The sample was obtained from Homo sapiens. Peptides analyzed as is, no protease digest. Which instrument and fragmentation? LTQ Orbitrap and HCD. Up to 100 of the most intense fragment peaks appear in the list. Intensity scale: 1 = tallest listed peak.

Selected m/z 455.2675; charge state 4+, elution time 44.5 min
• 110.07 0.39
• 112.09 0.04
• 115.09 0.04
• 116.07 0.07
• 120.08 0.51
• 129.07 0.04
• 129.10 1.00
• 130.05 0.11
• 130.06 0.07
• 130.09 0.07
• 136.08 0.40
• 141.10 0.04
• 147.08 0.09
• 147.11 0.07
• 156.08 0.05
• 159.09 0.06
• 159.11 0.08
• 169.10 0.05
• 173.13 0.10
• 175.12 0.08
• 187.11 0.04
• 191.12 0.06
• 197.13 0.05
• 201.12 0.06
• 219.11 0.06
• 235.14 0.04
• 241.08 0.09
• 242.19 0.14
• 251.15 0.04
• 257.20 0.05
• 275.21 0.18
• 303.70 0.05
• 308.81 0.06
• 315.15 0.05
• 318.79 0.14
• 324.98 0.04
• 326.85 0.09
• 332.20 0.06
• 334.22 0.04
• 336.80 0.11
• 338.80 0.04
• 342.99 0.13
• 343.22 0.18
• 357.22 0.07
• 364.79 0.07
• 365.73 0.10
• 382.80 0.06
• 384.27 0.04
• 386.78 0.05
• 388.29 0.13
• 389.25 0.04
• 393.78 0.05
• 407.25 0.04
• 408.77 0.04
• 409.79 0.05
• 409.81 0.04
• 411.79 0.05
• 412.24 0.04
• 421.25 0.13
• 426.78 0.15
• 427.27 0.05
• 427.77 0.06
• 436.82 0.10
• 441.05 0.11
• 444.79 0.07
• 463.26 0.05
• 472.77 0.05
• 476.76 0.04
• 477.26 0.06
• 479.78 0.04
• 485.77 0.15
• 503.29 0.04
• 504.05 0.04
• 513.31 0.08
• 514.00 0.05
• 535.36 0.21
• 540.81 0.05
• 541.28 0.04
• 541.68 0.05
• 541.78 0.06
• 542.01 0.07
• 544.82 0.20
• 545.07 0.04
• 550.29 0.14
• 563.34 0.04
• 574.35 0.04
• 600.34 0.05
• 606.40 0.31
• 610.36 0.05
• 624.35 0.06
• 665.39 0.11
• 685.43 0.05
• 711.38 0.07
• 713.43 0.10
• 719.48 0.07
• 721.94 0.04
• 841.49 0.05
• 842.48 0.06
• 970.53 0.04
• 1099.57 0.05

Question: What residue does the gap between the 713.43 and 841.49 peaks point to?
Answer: They sit 128.06 apart, and that matches glutamine (Q) (residue mass 128.06).

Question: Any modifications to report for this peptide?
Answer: No, nothing to report.

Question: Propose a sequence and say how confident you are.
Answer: RKVESLQEEIAFLKK - 0.99

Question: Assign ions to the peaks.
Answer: 112.09 [R-NH3 immonium], 120.08 [F immonium], 129.10 [y1-H2O], 130.09 [y1-NH3], 147.11 [y1], 257.20 [y2-H2O], 275.21 [y2], 303.70 [y5^2], 332.20 [IAF internal], 357.22 [b6^2], 384.27 [b3], 388.29 [y3], 389.25 [FLK internal], 412.24 [b7-H2O^2], 421.25 [b7^2], 476.76 [b8-H2O^2], 477.26 [b8-NH3^2], 485.77 [b8^2], 513.31 [b4], 535.36 [y4], 541.28 [b9-H2O^2], 541.78 [b9-NH3^2], 550.29 [b9^2], 600.34 [b5], 606.40 [y5], 685.43 [a6], 713.43 [b6], 719.48 [y6], 841.49 [b7], 970.53 [b8], 1099.57 [b9]

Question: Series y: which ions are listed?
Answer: y1, y2, y3, y4, y5 and y6.